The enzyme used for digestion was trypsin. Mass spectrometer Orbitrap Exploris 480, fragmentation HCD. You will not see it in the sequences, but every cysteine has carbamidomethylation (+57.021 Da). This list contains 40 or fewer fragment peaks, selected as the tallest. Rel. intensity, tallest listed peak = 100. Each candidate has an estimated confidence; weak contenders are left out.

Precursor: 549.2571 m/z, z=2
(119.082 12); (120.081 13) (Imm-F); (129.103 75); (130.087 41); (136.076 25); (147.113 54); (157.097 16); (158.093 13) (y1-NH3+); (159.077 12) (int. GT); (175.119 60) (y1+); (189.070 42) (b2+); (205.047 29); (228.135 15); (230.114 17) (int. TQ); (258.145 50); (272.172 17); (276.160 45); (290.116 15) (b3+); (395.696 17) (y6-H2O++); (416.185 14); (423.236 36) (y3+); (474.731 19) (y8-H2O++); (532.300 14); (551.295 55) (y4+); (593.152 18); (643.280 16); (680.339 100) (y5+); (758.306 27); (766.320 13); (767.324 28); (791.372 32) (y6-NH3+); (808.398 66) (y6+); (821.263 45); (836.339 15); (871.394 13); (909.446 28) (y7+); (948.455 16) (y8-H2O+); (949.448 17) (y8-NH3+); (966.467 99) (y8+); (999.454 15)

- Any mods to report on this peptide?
  No, none.

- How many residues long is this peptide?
  Residues: 9.

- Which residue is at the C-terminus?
  Arginine, written R.

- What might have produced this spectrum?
  MGTQEQFTR
Assignment confidence: 99%

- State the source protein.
  15-hydroxyprostaglandin dehydrogenase [NAD(+)] (ADH, Q1G151), residues 177 to 185.